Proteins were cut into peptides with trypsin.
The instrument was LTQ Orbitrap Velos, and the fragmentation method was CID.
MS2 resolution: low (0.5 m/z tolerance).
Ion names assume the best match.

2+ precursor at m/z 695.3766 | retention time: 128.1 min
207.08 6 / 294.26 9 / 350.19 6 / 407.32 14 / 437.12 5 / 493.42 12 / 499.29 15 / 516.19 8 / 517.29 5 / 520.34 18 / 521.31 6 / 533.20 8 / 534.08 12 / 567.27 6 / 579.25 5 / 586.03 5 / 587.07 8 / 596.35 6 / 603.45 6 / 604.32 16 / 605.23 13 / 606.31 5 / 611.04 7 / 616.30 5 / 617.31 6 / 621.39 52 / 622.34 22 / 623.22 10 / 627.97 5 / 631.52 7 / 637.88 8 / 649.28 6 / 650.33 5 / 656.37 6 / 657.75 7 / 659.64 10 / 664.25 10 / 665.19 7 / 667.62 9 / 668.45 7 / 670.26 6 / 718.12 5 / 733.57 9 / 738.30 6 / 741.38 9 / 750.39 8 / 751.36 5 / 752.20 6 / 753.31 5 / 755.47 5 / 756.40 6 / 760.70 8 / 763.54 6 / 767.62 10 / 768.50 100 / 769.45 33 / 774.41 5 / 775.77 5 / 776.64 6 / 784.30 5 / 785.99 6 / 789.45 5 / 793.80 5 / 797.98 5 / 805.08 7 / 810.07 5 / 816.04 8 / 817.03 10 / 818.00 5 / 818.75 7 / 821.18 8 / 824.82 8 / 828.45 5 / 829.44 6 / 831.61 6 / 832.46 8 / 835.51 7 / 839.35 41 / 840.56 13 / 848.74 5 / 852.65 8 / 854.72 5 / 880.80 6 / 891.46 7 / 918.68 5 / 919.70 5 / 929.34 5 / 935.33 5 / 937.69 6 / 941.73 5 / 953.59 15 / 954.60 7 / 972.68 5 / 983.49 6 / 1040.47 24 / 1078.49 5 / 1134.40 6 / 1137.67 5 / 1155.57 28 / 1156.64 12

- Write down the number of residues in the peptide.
  The peptide is 12 residues long.

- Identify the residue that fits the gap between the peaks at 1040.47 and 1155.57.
  A residue mass of 115.03, that of aspartate (D), matches the observed gap of 115.10.

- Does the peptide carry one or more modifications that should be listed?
  Yes. On the peptide: a heavy SILAC label on R12.

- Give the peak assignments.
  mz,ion
207.08,a2
294.26,y2
350.19,b3
407.32,y3
437.12,b4
520.34,y4
521.31,y4 isotope
533.20,b5-18
534.08,b5-17
603.45,y5-18
604.32,b6-18 or y5-17
621.39,y5
622.34,y5 isotope
752.20,b7-17
768.50,y6
769.45,y6 isotope
839.35,y7
953.59,y8
954.60,y8 isotope
983.49,b9
1040.47,y9
1078.49,b10-18
1137.67,y10-18
1155.57,y10
1156.64,y10 isotope

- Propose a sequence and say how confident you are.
  SFDSNAFTLLLR(+6.02), 0.99